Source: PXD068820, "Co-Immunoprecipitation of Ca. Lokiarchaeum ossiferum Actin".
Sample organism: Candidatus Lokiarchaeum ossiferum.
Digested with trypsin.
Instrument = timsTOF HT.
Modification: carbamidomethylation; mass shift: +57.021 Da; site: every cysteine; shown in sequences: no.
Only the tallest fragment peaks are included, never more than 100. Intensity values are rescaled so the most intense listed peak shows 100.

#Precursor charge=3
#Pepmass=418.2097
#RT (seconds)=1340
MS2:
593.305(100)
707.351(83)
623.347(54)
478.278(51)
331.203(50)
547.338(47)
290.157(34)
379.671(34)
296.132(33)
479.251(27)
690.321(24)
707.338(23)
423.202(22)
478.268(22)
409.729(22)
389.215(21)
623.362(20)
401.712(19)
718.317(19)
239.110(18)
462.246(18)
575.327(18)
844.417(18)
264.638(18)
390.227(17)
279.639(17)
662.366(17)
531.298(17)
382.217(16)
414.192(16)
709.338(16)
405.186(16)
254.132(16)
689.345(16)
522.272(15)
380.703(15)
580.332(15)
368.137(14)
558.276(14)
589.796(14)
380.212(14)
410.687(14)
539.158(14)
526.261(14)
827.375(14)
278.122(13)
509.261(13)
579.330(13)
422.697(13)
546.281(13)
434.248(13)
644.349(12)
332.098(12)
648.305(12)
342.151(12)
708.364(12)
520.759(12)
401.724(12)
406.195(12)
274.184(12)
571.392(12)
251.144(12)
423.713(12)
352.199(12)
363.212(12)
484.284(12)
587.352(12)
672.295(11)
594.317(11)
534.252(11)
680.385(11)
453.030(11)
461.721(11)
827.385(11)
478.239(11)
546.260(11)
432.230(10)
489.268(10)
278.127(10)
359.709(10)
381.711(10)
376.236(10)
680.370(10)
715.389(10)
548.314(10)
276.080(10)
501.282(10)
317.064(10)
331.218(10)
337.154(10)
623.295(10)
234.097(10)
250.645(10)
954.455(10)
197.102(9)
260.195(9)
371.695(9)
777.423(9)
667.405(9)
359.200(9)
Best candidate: GHTLHNDFGVR
Confidence in the match: 99%
Modified residues: none
Theoretical neutral mass: 1251.6109 Da
Explained intensity: 32%
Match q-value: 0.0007
Peak assignments:
y5: 593.305
y6: 707.351
y4: 478.278
y3: 331.203
b7-NH3^2+: 379.671
b3: 296.132
y8^2+: 479.251
y6-NH3: 690.321
y7: 844.417
b5-H2O^2+: 264.638
y7-NH3^2+: 414.192
y6-H2O: 689.345
y10-NH3^2+: 589.796
y7-NH3: 827.375
b5: 546.281
y9-H2O^2+: 520.759
y2: 274.184
int HTL: 352.199
b3-H2O: 278.127